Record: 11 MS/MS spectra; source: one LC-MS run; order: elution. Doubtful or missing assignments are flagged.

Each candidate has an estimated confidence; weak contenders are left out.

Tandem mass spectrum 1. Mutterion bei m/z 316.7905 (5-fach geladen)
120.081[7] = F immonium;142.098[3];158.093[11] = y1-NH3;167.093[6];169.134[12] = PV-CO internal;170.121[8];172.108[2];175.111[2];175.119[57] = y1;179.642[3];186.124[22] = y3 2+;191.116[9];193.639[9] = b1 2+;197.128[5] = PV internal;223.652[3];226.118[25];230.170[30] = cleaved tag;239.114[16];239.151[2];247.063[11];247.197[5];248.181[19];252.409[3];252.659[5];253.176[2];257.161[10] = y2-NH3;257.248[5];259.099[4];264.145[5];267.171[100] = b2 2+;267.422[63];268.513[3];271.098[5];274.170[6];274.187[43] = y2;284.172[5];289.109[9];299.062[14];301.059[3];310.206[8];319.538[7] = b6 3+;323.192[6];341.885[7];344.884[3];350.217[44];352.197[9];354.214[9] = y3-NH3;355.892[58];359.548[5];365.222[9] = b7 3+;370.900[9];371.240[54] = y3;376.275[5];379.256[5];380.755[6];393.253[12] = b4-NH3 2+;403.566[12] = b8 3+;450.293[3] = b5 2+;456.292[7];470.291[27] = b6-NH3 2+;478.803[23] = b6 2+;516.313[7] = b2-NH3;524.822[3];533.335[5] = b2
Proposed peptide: (+229.16)-RFLRPGHDPVR picked at isotope +1
Est. probability: 98%
Other possibilities: none in contention
Molecular formula: C68[13C]4H116N23[15N]O16 | Intensity explained: 53% | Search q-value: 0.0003

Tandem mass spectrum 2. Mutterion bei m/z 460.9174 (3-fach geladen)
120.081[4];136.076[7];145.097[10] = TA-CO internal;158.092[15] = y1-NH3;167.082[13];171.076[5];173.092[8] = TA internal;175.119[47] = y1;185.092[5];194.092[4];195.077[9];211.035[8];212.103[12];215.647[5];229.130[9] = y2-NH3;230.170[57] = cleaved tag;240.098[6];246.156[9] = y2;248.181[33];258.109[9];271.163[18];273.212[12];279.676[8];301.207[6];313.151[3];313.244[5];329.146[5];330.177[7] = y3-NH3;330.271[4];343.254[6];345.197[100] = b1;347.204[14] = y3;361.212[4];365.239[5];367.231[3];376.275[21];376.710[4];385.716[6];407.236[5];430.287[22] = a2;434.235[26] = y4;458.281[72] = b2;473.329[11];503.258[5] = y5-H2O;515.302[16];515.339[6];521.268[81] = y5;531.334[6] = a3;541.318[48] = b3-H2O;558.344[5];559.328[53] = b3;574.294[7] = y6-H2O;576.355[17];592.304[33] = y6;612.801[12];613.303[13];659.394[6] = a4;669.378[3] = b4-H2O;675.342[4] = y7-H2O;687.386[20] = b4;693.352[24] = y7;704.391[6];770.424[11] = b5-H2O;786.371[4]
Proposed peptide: (+229.16)-DLTQTASSTAR picked at isotope +1
Est. probability: 99%
Other possibilities: none in contention
Molecular formula: C53[13C]4H99N16[15N]O22 | Intensity explained: 68% | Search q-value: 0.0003

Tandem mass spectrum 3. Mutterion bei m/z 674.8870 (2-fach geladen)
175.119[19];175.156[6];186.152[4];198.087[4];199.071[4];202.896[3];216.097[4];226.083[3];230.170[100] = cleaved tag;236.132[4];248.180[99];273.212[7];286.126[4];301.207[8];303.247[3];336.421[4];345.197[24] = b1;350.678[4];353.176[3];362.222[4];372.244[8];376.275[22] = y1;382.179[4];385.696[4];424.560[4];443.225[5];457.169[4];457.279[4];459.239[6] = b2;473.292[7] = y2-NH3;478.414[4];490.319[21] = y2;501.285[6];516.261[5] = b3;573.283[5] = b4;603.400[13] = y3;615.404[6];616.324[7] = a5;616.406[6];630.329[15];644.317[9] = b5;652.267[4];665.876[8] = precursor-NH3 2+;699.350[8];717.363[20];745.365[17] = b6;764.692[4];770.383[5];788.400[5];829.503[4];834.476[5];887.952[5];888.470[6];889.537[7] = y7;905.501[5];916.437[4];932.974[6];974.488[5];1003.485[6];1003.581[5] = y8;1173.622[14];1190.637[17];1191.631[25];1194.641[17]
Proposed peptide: (+229.16)-DNGGATINK(+229.16) picked at isotope +1
Est. probability: 99%
Other possibilities: none in contention
Molecular formula: C51[13C]8H100N14[15N]2O19 | Intensity explained: 38% | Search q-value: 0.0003

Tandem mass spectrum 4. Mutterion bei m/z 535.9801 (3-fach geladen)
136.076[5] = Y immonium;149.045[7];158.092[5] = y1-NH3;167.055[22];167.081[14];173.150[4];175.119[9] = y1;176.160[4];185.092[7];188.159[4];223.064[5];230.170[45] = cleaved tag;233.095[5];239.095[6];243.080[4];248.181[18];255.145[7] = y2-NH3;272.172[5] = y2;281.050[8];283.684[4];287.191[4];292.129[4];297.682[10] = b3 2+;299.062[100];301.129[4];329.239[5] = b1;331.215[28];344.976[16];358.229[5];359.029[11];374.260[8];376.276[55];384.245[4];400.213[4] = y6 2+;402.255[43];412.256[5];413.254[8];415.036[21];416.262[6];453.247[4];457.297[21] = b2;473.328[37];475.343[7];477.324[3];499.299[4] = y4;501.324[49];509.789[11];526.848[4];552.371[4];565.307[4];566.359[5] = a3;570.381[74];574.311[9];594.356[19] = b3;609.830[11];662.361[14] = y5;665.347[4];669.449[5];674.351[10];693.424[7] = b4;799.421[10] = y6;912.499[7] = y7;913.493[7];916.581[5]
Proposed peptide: (+229.16)-VQHVIHYQVPR picked at isotope +1
Est. probability: 99%
Other possibilities: none in contention
Molecular formula: C71[13C]4H118N21[15N]O17 | Intensity explained: 21% | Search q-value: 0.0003

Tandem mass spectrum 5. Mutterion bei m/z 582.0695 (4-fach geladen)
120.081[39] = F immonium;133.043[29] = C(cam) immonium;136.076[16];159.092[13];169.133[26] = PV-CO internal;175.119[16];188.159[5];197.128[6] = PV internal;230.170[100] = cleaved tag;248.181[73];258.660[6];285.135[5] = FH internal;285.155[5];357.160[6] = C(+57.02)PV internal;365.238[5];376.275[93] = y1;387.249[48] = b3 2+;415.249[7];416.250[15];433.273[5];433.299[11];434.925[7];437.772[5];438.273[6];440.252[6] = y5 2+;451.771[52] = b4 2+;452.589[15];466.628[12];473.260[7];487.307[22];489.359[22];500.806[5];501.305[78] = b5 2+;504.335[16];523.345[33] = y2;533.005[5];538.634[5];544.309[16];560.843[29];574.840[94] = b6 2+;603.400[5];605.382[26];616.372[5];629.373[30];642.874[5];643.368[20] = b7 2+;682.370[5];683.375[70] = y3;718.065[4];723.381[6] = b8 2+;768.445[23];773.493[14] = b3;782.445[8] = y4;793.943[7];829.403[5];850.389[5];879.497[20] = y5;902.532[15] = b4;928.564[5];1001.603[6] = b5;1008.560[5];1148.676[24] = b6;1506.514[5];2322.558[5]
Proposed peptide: (+229.16)-K(+229.16)ADEVFHC(+57.02)PVC(+57.02)FK(+229.16) picked at isotope +1
Est. probability: 99%
Other possibilities: none in contention
Molecular formula: C97[13C]12H169N22[15N]3O26S2 | Intensity explained: 62% | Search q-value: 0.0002

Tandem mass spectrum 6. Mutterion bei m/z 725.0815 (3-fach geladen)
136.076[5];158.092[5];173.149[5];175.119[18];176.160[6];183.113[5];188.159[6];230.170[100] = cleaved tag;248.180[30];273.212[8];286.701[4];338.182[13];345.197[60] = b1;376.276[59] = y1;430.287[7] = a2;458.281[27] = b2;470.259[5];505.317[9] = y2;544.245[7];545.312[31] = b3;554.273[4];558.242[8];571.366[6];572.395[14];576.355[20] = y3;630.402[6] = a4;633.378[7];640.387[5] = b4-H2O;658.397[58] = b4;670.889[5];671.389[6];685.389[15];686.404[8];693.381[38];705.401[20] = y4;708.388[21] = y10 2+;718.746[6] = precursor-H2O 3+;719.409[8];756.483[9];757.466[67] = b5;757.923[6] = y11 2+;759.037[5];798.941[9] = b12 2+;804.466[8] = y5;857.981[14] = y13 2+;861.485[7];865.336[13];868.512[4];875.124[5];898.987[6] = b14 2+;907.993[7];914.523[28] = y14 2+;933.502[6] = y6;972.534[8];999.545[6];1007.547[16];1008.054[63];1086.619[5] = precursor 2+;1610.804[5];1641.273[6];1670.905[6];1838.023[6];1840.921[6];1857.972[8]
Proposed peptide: (+229.16)-DISLVPTRQEVEAEK(+229.16) picked at isotope +1
Est. probability: 99%
Other possibilities: none in contention
Molecular formula: C89[13C]8H164N22[15N]2O31 | Intensity explained: 58% | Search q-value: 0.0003

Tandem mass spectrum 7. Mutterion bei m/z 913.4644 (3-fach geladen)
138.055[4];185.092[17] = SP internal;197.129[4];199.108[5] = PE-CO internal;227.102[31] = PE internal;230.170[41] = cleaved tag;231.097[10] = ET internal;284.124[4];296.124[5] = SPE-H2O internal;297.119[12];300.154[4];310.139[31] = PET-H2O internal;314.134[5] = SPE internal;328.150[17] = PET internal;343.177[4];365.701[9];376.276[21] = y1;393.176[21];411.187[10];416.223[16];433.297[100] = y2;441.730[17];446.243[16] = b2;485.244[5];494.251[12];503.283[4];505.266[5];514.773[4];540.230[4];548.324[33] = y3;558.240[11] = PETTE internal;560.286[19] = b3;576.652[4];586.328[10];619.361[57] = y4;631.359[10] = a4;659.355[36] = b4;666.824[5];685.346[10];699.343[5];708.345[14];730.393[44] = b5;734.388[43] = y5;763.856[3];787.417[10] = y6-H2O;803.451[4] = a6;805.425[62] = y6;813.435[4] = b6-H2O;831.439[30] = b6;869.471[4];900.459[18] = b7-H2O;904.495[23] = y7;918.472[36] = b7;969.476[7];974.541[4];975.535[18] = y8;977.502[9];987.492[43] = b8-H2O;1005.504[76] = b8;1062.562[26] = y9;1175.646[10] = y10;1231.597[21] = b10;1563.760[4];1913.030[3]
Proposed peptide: (+229.16)-TDNVATSSPETTEISAVADAN(+0.98)GK(+229.16) picked at isotope +1
Est. probability: 90%
Other possibilities: none in contention
Molecular formula: C108[13C]8H191N27[15N]2O46 | Intensity explained: 81%

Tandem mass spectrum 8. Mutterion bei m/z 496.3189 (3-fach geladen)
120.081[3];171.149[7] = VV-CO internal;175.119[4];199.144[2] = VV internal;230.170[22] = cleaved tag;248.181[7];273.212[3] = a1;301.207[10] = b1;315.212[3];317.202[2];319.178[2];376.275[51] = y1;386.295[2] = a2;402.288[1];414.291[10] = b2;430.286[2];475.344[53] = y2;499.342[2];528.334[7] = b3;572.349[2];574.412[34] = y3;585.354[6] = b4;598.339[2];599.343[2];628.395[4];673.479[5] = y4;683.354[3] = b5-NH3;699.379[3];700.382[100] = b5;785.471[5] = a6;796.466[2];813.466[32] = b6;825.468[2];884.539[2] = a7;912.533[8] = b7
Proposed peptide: (+229.16)-ALNGDLVVVK(+229.16) picked at isotope +1
Est. probability: 99%
Other possibilities: none in contention
Molecular formula: C62[13C]8H122N14[15N]2O18 | Intensity explained: 90% | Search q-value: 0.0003

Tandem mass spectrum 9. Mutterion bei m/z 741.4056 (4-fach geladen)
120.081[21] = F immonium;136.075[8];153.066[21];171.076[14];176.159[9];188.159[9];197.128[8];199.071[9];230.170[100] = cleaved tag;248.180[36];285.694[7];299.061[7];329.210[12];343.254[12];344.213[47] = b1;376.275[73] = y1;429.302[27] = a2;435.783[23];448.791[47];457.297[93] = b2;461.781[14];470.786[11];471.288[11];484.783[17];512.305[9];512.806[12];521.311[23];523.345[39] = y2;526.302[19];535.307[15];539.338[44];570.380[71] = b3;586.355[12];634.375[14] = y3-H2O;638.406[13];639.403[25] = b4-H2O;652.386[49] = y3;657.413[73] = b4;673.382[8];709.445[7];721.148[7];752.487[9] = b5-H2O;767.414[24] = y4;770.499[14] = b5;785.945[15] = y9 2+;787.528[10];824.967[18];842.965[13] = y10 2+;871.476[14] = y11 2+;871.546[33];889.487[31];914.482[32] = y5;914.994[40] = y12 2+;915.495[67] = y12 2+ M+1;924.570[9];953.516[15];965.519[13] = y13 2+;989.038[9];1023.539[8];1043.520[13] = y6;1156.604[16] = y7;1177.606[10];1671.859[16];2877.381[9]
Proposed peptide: (+229.16)-NIISLM(+15.99)DTSGNGK(+229.16)LEFDEFK(+229.16) picked at isotope +1
Est. probability: 99%
Other possibilities: none in contention
Molecular formula: C123[13C]12H216N27[15N]3O41S | Intensity explained: 60% | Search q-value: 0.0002

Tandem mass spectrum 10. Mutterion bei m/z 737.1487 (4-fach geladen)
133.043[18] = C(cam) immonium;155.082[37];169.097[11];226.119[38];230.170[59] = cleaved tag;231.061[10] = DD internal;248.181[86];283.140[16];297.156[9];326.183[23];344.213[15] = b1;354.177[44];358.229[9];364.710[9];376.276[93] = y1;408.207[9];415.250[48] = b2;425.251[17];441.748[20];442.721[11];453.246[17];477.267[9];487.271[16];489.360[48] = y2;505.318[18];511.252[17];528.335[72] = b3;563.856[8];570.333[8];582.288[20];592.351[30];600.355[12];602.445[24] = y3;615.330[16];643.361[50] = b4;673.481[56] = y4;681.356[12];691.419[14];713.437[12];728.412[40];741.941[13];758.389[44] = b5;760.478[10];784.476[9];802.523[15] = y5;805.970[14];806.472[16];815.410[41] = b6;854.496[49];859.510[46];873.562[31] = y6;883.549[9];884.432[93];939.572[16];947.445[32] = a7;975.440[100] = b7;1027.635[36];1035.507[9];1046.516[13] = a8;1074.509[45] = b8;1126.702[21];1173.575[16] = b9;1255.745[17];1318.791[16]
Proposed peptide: (+229.16)-NAIDDGC(+57.02)VVP(+15.99)GAGAVEVAMAEALIK(+229.16) picked at isotope +1
Est. probability: 55%
Other possibilities: (+229.16)-NAIDDGC(+57.02)VVPGAGAVEVAM(+15.99)AEALIK(+229.16) picked at isotope +1 (confidence 35%)

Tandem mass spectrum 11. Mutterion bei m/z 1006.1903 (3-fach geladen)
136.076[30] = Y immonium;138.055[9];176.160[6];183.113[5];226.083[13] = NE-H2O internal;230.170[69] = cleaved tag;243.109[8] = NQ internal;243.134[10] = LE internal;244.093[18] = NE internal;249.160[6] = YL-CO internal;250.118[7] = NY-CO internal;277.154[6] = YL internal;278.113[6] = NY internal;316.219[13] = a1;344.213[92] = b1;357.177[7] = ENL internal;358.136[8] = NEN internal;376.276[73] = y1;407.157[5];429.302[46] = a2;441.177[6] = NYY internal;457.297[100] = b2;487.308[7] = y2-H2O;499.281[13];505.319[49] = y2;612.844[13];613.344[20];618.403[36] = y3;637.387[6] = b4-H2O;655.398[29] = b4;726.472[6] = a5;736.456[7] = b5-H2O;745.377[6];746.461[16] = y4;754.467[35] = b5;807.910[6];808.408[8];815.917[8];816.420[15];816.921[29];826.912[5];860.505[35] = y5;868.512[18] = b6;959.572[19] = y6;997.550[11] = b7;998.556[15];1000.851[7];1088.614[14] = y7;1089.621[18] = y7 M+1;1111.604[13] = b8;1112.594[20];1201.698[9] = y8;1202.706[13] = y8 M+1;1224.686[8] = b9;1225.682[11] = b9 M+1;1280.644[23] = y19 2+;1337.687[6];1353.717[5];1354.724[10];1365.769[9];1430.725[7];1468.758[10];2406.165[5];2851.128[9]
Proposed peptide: (+229.16)-NIPTVNENLENYYLEVNQLEK(+229.16) and a sodium ion in place of a proton (+21.982 Da), position not fixed by the fragments
Est. probability: 90%
Other possibilities: none in contention

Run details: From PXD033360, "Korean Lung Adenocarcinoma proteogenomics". The sample was taken from Homo sapiens. Sample details: material: lung tissue; clinical group: never-smoker lung adenocarcinoma without EGFR or ALK alteration; extract: tryptic peptides, high-pH reversed-phase fraction, global proteome; fraction: 9. Proteolysis was carried out with trypsin. Instrument: Q Exactive (fragmentation by HCD).